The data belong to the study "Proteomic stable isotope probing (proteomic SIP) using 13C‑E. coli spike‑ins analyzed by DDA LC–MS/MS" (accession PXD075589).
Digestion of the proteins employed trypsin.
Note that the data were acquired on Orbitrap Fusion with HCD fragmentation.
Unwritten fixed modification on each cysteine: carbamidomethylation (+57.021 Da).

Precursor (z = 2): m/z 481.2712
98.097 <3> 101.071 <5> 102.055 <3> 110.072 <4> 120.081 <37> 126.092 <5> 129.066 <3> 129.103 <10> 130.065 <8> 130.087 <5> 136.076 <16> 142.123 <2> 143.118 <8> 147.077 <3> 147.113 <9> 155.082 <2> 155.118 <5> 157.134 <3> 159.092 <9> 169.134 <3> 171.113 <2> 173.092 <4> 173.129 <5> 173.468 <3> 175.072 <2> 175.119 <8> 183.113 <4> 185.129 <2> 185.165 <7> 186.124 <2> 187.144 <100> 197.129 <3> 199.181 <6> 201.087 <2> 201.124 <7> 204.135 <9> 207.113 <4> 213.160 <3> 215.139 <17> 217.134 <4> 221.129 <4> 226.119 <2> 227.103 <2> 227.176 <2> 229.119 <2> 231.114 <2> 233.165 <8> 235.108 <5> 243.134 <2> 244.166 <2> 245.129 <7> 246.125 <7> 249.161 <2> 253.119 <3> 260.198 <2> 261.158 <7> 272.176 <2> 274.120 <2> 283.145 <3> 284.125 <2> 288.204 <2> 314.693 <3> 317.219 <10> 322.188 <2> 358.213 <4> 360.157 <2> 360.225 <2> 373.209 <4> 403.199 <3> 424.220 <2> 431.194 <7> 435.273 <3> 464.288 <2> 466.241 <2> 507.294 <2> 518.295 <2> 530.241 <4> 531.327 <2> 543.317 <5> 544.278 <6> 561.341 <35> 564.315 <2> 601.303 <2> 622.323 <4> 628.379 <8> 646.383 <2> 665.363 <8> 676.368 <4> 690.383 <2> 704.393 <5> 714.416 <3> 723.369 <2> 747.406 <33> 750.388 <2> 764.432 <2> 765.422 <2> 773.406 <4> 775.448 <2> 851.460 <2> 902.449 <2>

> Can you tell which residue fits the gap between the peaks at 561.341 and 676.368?
The distance between the peaks is 115.027, which fits the residue mass of aspartate (D), 115.027.

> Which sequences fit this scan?
TIADPFIGK (prob. 99%)

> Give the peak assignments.
120.081 F immonium | 129.103 y1-H2O | 130.087 y1-NH3 | 143.118 int. IG-CO | 147.113 y1 | 157.134 int. IA-CO | 171.113 int. IG | 185.129 int. IA | 186.124 y2-H2O | 187.144 a2 | 197.129 b2-H2O | 204.135 y2 | 215.139 b2 | 217.134 int. PF-CO | 245.129 int. PF | 284.125 int. ADP | 317.219 y3 | 358.213 int. PFI | 360.157 int. DPF | 431.194 int. ADPF | 464.288 y4 | 561.341 y5 | 676.368 y6 | 747.406 y7